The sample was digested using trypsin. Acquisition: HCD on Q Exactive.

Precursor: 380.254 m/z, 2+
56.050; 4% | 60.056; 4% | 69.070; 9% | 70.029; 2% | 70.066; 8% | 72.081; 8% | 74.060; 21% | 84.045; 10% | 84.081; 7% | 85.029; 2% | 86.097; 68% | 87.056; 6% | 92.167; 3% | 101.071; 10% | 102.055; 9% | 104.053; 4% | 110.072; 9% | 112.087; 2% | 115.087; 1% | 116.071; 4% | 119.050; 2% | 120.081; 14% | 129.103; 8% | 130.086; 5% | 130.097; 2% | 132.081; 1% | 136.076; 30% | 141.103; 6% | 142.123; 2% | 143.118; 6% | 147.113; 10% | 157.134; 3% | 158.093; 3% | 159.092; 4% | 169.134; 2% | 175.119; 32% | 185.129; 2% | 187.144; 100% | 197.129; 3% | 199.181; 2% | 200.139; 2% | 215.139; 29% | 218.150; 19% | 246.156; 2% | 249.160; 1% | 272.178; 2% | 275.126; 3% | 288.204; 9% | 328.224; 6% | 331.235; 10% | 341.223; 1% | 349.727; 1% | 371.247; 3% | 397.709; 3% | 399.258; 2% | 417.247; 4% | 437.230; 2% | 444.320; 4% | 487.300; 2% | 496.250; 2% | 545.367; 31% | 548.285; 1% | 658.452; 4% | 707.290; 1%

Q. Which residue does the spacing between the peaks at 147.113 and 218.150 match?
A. The step is 71.037; alanine (A) has residue mass 71.037 and matches it.

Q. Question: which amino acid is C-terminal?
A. Lysine, K.

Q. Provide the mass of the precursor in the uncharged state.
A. The expression (m/z − 1.00728) × 2 evaluates to 758.493 Da.

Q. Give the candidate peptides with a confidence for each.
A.
1. TLTLIAK - 0.99

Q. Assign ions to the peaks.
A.
y1+ 147.113
y2+ 218.150
y3+ 331.235
y4+ 444.320
y5+ 545.367
y6+ 658.452
b2+ 215.139
y1-H2O+ 129.103
y1-NH3+ 130.086
y2-H2O+ 200.139
b2-H2O+ 197.129
a1+ 74.060
a2+ 187.144
prec-H2O++ 371.247
IA-CO internal 157.134
IA internal 185.129
LTL internal 328.224
TLIA internal 399.258
Imm-K-NH3 84.081
Imm-L/I 86.097

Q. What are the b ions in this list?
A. b2.

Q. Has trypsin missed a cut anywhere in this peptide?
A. No missed cleavages.

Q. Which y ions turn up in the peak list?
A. y1, y2, y3, y4, y5 and y6.